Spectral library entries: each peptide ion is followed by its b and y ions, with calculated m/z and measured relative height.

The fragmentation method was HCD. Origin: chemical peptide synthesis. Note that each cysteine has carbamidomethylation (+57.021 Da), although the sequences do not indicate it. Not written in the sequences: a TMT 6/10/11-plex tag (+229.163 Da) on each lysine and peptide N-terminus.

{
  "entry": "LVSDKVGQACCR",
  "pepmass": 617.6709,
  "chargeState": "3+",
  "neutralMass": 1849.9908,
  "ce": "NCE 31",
  "m_z": [175.119, 335.150, 343.254, 442.323, 495.180, 501.323, 529.355, 550.858, 566.217, 579.368, 604.315, 643.398, 644.382, 661.829, 678.916, 694.276, 705.345, 751.297, 754.879, 758.932, 838.947],
  "ab": [160, 30, 200, 130, 30, 220, 40, 310, 60, 120, 1000, 290, 580, 50, 270, 30, 210, 160, 360, 220, 190],
  "ion": ["y1", "y2", "b1", "b2", "y3", "b5 2+", "b3", "b6 2+", "y4", "b7 2+", "y8 2+", "b8 2+", "b4", "y9 2+", "b9 2+", "y5", "y10 2+", "y6", "y11 2+", "b10 2+", "b11 2+"]
}

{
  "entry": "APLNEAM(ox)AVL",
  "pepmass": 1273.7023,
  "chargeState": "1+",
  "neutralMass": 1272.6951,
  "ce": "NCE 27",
  "m_z": [301.207, 398.260, 511.344, 625.387, 754.430, 763.365, 825.467, 972.502, 973.502, 1043.539, 1142.608],
  "ab": [480, 30, 240, 230, 550, 10, 500, 340, 590, 510, 1000],
  "ion": ["b1", "b2", "b3", "b4", "b5", "y7", "b6", "b7", "y9", "b8", "b9"]
}

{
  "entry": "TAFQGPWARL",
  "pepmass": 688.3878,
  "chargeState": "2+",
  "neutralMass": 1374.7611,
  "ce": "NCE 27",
  "m_z": [288.203, 331.218, 359.240, 402.255, 549.323, 622.841, 642.372, 677.382, 699.394, 734.403, 827.452, 974.521, 1017.536, 1045.558, 1088.573],
  "ab": [56, 417, 56, 222, 292, 1000, 97, 417, 292, 389, 139, 236, 83, 264, 69],
  "ion": ["y2", "b1", "y3", "b2", "b3", "b9 2+", "y5", "b4", "y6", "b5", "y7", "y8", "b7", "y9", "b8"]
}

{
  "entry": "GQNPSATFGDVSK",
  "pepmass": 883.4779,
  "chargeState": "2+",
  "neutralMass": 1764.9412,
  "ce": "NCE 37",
  "m_z": [287.192, 376.276, 415.250, 463.308, 529.293, 562.376, 619.335, 626.346, 677.403, 713.378, 734.425, 784.415, 881.493, 885.463, 982.541, 1032.531, 1053.578, 1089.553, 1140.610, 1204.580, 1237.663, 1303.648, 1351.706, 1390.680],
  "ab": [380, 440, 630, 530, 1000, 660, 10, 80, 80, 180, 230, 180, 170, 130, 160, 50, 90, 30, 60, 230, 250, 40, 40, 30],
  "ion": ["b1", "y1", "b2", "y2", "b3", "y3", "y10 2+", "b4", "y4", "b5", "y5", "b6", "y6", "b7", "y7", "b8", "y8", "b9", "y9", "b10", "y10", "b11", "y11", "b12"]
}

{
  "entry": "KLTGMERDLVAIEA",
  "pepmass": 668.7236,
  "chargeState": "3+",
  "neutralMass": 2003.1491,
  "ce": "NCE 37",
  "m_z": [219.098, 294.218, 332.182, 350.760, 401.284, 429.794, 495.315, 559.836, 637.886, 695.400, 751.942, 801.476, 836.995, 886.499, 893.537, 958.058, 1118.664, 1203.604, 1304.651, 1417.736],
  "ab": [110, 305, 37, 171, 122, 73, 110, 476, 61, 451, 366, 683, 1000, 37, 183, 37, 24, 49, 85, 37],
  "ion": ["y2", "b1 2+", "y3", "b2 2+", "b3 2+", "b4 2+", "b5 2+", "b6 2+", "b7 2+", "b8 2+", "b9 2+", "b10 2+", "b11 2+", "y8", "b12 2+", "b13 2+", "b6", "y11", "y12", "y13"]
}

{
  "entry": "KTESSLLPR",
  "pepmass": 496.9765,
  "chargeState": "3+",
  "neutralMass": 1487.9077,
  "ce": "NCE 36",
  "m_z": [175.119, 272.172, 294.218, 344.742, 385.256, 409.263, 452.779, 496.295, 498.340, 552.837, 585.372, 609.379, 657.905, 672.404, 801.446, 902.494, 991.582, 1104.667, 1217.751],
  "ab": [430, 200, 110, 60, 70, 220, 120, 910, 60, 1000, 90, 580, 140, 260, 90, 200, 50, 60, 10],
  "ion": ["y1", "y2", "b1 2+", "b2 2+", "y3", "b3 2+", "b4 2+", "b5 2+", "y4", "b6 2+", "y5", "b7 2+", "b8 2+", "y6", "y7", "y8", "b5", "b6", "b7"]
}

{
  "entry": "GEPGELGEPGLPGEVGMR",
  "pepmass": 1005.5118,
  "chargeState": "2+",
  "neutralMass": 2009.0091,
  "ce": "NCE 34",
  "m_z": [175.119, 287.192, 306.159, 363.181, 416.234, 462.249, 513.287, 570.308, 591.292, 648.313, 699.351, 745.366, 797.898, 812.435, 858.450, 869.457, 915.472, 998.499, 1012.524, 1141.567, 1152.573, 1198.589, 1265.657, 1311.673, 1440.715, 1497.737, 1548.774, 1594.789],
  "ab": [160, 140, 20, 70, 1000, 220, 40, 50, 10, 20, 240, 280, 30, 110, 30, 70, 20, 370, 550, 20, 60, 110, 120, 80, 10, 10, 10, 200],
  "ion": ["y1", "b1", "y2", "y3", "b2", "y4", "b3", "b4", "y5", "y6", "b5", "y7", "y16 2+", "b6", "y8", "b7", "y9", "b8", "y10", "y11", "b10", "y12", "b11", "y13", "y14", "y15", "b14", "y16"]
}

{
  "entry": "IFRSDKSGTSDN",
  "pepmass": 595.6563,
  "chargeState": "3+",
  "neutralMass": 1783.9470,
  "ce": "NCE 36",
  "m_z": [133.061, 248.088, 323.716, 335.120, 343.254, 367.232, 424.745, 490.323, 603.374, 721.857, 826.954, 848.483, 937.479],
  "ab": [500, 136, 182, 45, 227, 45, 1000, 91, 91, 91, 136, 91, 136],
  "ion": ["y1", "y2", "b3 2+", "y3", "b1", "b4 2+", "b5 2+", "b2", "b6 2+", "y11 2+", "b11 2+", "b5", "y7"]
}